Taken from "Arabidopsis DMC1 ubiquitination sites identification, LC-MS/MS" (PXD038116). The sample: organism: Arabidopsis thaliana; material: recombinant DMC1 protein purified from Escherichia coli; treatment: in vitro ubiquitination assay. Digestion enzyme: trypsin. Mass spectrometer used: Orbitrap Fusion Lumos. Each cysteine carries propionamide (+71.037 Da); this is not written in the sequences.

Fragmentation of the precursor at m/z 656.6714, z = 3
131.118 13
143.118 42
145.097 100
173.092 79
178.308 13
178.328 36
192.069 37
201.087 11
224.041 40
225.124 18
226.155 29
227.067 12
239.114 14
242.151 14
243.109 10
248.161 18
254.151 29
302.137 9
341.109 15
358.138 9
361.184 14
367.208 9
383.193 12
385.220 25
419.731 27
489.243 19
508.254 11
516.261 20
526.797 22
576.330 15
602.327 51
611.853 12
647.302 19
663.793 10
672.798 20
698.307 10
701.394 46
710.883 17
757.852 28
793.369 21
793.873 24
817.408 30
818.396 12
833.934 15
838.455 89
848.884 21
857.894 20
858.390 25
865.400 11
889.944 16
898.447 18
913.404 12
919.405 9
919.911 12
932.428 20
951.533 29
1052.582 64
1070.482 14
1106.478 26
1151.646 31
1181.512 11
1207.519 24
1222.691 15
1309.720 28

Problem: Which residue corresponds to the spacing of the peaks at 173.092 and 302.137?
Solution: The residue matching the gap of 129.045 is glutamate (E), residue mass 129.043.

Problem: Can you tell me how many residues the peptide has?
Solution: It has 18 residues.

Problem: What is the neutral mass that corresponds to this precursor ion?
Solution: Using (m/z − 1.00728) × 3, the mass is 1966.992 Da.

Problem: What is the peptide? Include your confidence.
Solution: TAEDNQSAVTIHVLQGER - 90%

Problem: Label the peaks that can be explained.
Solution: a2+ 145.097; b2+ 173.092; internal AE 201.087; internal LQ 242.151; internal NQ 243.109; b3+ 302.137; internal DNQ 358.138; y3+ 361.184; y7++ 419.731; y4+ 489.243; y9++ 526.797; y10++ 576.330; y5+ 602.327; y11++ 611.853; y6+ 701.394; y13-NH3++ 710.883; y15++ 833.934; y7+ 838.455; y16-NH3++ 889.944; y16++ 898.447; y8+ 951.533; y9+ 1052.582; y10+ 1151.646; y11+ 1222.691; y12+ 1309.720

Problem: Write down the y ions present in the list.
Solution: y3, y4, y5, y6, y7, y8, y9, y10, y11, y12, y15 and y16.

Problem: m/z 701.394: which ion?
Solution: The ion observed at m/z 701.394 is y6+. It represents the last 6 residues (VLQGER), charge 1+.

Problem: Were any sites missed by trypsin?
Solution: Count: 0.